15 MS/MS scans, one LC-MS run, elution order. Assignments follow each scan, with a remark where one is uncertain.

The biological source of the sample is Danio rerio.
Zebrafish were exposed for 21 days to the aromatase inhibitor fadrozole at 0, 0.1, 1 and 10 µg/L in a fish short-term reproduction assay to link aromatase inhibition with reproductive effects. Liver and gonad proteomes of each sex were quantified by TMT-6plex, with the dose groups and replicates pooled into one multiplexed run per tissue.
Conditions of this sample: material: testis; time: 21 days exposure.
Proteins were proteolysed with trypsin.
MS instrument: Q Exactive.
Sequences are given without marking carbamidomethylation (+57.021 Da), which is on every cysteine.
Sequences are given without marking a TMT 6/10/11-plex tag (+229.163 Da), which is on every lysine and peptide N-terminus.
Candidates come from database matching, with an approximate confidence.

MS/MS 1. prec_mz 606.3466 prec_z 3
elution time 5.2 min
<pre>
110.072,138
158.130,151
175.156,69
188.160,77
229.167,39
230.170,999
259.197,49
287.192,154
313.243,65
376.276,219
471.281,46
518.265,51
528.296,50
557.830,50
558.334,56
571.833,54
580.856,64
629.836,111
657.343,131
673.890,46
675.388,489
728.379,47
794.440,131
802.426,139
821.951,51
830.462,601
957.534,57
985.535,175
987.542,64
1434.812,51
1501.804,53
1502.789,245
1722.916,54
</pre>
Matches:
* GPSGEAGKP[+15.9949]GEK - 70%
Peak annotations: 230.170 [whole tag] | 675.388 [y4+] | 376.276 [y1+] | 287.192 [b1+] | 657.343 [b5+] | 580.856 [y7++] | 571.833 [b8++] | 528.296 [b4+] | 259.197 [a1+] | 728.379 [b6+] | 471.281 [b3+] | 673.890 [y9++]

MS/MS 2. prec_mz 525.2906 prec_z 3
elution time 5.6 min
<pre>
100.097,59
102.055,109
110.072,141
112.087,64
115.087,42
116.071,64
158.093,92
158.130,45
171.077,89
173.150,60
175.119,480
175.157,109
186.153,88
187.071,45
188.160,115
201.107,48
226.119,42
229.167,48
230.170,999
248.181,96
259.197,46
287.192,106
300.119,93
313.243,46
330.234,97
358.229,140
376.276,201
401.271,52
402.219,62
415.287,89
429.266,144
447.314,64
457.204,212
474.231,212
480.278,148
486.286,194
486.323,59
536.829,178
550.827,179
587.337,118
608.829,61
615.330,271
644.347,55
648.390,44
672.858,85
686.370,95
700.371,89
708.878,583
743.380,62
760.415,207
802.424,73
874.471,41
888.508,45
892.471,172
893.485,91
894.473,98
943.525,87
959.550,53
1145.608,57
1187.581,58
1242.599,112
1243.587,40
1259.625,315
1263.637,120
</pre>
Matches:
* GAAGEAGKP[+15.9949]GER - 70%
Peak annotations: 230.170 [whole tag] | 175.119 [y1+] | 615.330 [b5+] | 457.204 [y4-NH3+] | 474.231 [y4+] | 486.286 [b4+] | 550.827 [b8++] | 480.278 [y7++] | 429.266 [b3+] | 358.229 [b2+] | 587.337 [a5+] | 102.055 [immonium E] | 287.192 [b1+] | 330.234 [a2+] | 686.370 [b6+] | 300.119 [internal P[+15.9949]GE] | 158.093 [y1-NH3+] | 112.087 [immonium R-NH3] | 608.829 [y10++] | 486.323 [internal AGK] | 1145.608 [y9+] | 644.347 [y11++] | 959.550 [y7+] | 401.271 [a3+] | 259.197 [a1+] | 888.508 [y6+]

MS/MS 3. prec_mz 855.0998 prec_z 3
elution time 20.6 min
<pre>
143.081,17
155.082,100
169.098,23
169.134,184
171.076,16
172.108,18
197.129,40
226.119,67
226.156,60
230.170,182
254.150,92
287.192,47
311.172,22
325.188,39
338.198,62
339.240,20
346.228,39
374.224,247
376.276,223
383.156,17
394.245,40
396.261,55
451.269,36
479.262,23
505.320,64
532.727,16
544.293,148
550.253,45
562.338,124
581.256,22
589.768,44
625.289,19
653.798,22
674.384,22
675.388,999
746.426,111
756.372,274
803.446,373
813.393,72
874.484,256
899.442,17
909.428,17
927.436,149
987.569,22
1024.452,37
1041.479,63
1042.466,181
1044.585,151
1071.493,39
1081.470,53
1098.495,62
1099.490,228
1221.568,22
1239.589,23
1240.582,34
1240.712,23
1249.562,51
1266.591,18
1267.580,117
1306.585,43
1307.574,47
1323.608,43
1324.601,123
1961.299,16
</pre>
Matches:
* GSP[+15.9949]GPDGNNGPAGPVGLAGAP[+15.9949]GEK - 40%
Peak annotations: 675.388 [y4+] | 803.446 [y6+] | 756.372 [b6+] | 874.484 [y7+] | 374.224 [b2+] | 376.276 [y1+] | 169.134 [internal PV-CO] | 230.170 [whole tag] | 1044.585 [y9+] | 927.436 [b8+] | 544.293 [b4+] | 562.338 [y3+] | 746.426 [y5+] | 155.082 [internal GP] | 254.150 [internal GPV] | 813.393 [b7+] | 226.119 [internal GPA] | 505.320 [y2+] | 1041.479 [b9+] | 1098.495 [b10+] | 338.198 [y4++] | 1081.470 [b10-NH3+] | 1249.562 [b12-NH3+] | 287.192 [b1+] | 1306.585 [b13-NH3+] | 1323.608 [b13+] | 197.129 [internal PV] | 346.228 [a2+] | 325.188 [internal AGPV] | 1024.452 [b9-NH3+] | 169.098 [internal PA] | 1240.712 [y11+] | 479.262 [internal PAGPVG] | 987.569 [y8+] | 311.172 [internal GPVG] | 1266.591 [b12+] | 383.156 [internal P[+15.9949]GPD] | 899.442 [a8+] | 909.428 [b8-H2O+] | 143.081 [internal P[+15.9949]G-CO] | 171.076 [internal P[+15.9949]G]

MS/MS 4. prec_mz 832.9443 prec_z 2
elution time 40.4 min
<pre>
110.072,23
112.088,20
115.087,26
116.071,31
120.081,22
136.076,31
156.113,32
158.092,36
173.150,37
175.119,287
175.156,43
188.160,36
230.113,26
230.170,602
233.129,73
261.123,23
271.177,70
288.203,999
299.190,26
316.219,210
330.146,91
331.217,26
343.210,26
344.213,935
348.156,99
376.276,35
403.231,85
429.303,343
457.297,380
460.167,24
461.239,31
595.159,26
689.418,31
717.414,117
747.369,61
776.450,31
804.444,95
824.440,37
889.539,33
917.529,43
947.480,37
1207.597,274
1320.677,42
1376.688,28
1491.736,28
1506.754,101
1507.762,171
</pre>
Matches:
* NLPYSITQDDLR with an M+1 precursor - 99%
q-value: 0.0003
Organism: Danio rerio
Peak annotations: 288.203 [y2+] | 344.213 [b1+] | 230.170 [whole tag] | 457.297 [b2+] | 429.303 [a2+] | 175.119 [y1+] | 1207.597 [y10+] | 316.219 [a1+] | 717.414 [b4+] | 348.156 [internal PYS] | 804.444 [b5+] | 330.146 [internal PYS-H2O] | 403.231 [y3+] | 233.129 [internal PY-CO] | 271.177 [y2-NH3+] | 747.369 [y6+] | 917.529 [b6+] | 1320.677 [y11+] | 947.480 [y8+] | 158.092 [y1-NH3+] | 889.539 [a6+] | 461.239 [internal LPYS] | 689.418 [a4+] | 136.076 [immonium Y] | 776.450 [a5+] | 1376.688 [b10+] | 230.113 [internal TQ] | 460.167 [internal TQDD] | 261.123 [internal PY] | 112.088 [immonium R-NH3]

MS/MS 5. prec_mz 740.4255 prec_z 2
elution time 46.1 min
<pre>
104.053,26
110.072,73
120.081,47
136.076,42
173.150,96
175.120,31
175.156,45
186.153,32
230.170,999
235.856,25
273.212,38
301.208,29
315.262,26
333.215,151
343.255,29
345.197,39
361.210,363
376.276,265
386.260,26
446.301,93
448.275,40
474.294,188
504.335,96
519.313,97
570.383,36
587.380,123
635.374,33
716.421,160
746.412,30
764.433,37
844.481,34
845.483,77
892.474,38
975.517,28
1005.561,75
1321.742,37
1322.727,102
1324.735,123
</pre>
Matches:
* MILEQMQK with an M+1 precursor - 99%
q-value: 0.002
Organism: Danio rerio
Peak annotations: 230.170 [whole tag] | 361.210 [b1+] | 376.276 [y1+] | 474.294 [b2+] | 716.421 [b4+] | 333.215 [a1+] | 587.380 [b3+] | 504.335 [y2+] | 446.301 [a2+] | 845.483 [b5+ iso1] | 1005.561 [y6+] | 892.474 [y5+] | 844.481 [b5+] | 635.374 [y3+] | 746.412 [y4-NH3+] | 975.517 [b6+] | 104.053 [immonium M]

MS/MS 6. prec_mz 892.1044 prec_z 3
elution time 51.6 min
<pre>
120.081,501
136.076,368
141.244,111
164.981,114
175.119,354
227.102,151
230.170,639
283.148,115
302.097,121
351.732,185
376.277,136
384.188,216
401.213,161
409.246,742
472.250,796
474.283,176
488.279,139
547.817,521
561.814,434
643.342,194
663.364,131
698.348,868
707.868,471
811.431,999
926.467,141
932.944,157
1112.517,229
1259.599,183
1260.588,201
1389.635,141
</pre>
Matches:
* KDDGTFYEFGEDIPEAPER with an M+1 precursor - 99%
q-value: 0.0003
Organism: Danio rerio
Peak annotations: 811.431 [y7+] | 698.348 [y6+] | 472.250 [y4+] | 409.246 [b3++] | 230.170 [whole tag] | 120.081 [immonium F] | 707.868 [b8++] | 561.814 [b6++] | 136.076 [immonium Y] | 175.119 [y1+] | 1112.517 [y10+] | 384.188 [y3-NH3+] | 643.342 [b7++] | 351.732 [b2++] | 1259.599 [y11+] | 401.213 [y3+] | 227.102 [internal PE] | 926.467 [y8+] | 488.279 [b5++] | 302.097 [internal GED]

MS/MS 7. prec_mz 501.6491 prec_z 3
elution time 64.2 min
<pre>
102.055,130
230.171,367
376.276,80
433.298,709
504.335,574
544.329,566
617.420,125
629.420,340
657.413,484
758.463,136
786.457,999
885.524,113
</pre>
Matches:
* ISGGLEVLAGK with an M+1 precursor - 99%
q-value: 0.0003
Organism: Danio rerio
Peak annotations: 786.457 [b6+] | 433.298 [y2+] | 504.335 [y3+] | 544.329 [b4+] | 657.413 [b5+] | 230.171 [whole tag] | 629.420 [a5+] | 758.463 [a6+] | 102.055 [immonium E] | 617.420 [y4+] | 885.524 [b7+] | 376.276 [y1+]

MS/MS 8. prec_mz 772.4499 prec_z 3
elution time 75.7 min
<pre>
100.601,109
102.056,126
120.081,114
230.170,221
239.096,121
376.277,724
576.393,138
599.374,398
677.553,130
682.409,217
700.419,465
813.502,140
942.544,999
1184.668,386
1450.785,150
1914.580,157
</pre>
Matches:
* QIQTLEIELASQQNLK with an M+1 precursor - 90%
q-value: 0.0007
Organism: Danio rerio
Peak annotations: 942.544 [b6+] | 376.277 [y1+] | 700.419 [b4+] | 599.374 [b3+] | 1184.668 [b8+] | 230.170 [whole tag] | 682.409 [b4-H2O+] | 813.502 [b5+] | 102.056 [immonium E]

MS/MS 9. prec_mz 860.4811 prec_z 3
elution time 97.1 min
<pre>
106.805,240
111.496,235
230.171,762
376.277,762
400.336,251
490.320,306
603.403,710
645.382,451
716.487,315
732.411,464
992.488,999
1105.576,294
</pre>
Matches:
* SSQLSMELQGASQTLAIINK with an M+2 precursor - 90%
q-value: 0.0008
Organism: Danio rerio
Peak annotations: 992.488 [b7+] | 230.171 [whole tag] | 376.277 [y1+] | 603.403 [y3+] | 732.411 [b5+] | 645.382 [b4+] | 716.487 [y4+] | 490.320 [y2+] | 1105.576 [b8+]

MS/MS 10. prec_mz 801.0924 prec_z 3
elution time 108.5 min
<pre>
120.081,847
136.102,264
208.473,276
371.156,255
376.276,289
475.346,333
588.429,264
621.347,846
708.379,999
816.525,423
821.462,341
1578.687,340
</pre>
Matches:
* YLDSIPSGEFMDPMLVK with an M+1 precursor - 90%
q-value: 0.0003
Organism: Danio rerio
Peak annotations: 708.379 [b4+] | 120.081 [immonium F] | 621.347 [b3+] | 816.525 [y5+] | 821.462 [b5+] | 475.346 [y2+] | 376.276 [y1+] | 588.429 [y3+] | 371.156 [internal PSGE]

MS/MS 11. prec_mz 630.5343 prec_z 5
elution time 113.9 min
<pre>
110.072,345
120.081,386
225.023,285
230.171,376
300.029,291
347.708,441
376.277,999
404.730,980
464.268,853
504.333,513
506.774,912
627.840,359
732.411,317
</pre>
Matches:
* VIHDNFGIEEALMTTVHAYTATQK with an M+1 precursor - 90%
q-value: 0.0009
Organism: Danio rerio
Peak annotations: 376.277 [y1+] | 404.730 [b5++] | 506.774 [b7++] | 504.333 [y2+] | 347.708 [b4++] | 120.081 [immonium F] | 230.171 [whole tag] | 627.840 [b9++] | 110.072 [immonium H]

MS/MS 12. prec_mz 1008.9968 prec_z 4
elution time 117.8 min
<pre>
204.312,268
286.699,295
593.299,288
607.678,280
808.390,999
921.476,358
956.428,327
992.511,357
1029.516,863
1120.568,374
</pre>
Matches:
* TMMQSLAQNPDVASQVLMNNPLFAGNPQLQEQMR with an M+2 precursor - 45%
Peak annotations: 808.390 [b5+] | 1029.516 [y8+] | 1120.568 [b8+] | 921.476 [b6+] | 992.511 [b7+] | 593.299 [b3+]

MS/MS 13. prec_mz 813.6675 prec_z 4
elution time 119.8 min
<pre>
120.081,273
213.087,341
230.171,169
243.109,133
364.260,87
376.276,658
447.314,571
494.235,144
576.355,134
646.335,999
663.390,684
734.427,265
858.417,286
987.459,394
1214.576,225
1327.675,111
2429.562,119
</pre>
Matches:
* SNTNPDELGGLANQLTTEFGDLASEAK with an M+1 precursor - 85%
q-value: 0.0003
Organism: Danio rerio
Peak annotations: 646.335 [b4+] | 663.390 [y4+] | 376.276 [y1+] | 447.314 [y2+] | 987.459 [b7+] | 213.087 [internal PD] | 858.417 [b6+] | 120.081 [immonium F] | 734.427 [y5+] | 1214.576 [b10+] | 230.171 [whole tag] | 576.355 [y3+] | 243.109 [internal NQ] | 1327.675 [b11+]

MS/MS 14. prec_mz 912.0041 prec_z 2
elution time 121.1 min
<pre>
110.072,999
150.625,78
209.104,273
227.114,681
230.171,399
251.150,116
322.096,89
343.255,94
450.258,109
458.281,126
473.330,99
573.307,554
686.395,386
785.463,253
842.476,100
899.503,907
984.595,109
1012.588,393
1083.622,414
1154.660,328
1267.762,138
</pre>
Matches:
* IDDLVGGLAALSELHA - 99%
Error: -5.6 ppm
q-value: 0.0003
Peak annotations: 110.072 [immonium H] | 899.503 [b7+] | 227.114 [y2+] | 573.307 [b3+] | 1083.622 [b9+] | 230.171 [whole tag] | 1012.588 [b8+] | 686.395 [b4+] | 1154.660 [b10+] | 209.104 [y2-H2O+] | 785.463 [b5+] | 458.281 [b2+] | 251.150 [internal LH] | 984.595 [a8+] | 842.476 [b6+] | 343.255 [b1+]

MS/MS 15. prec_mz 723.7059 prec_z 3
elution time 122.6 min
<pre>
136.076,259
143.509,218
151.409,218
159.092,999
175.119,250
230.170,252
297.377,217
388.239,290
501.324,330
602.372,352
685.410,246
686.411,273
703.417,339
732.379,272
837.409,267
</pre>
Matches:
* SALTTVIDDWLEEYQR with an M+1 precursor - 90%
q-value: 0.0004
Organism: Danio rerio
Peak annotations: 159.092 [immonium W] | 602.372 [b4+] | 703.417 [b5+] | 501.324 [b3+] | 388.239 [b2+] | 686.411 [b5-H2O+ iso1] | 837.409 [y6+] | 136.076 [immonium Y] | 230.170 [whole tag] | 175.119 [y1+] | 685.410 [b5-H2O+]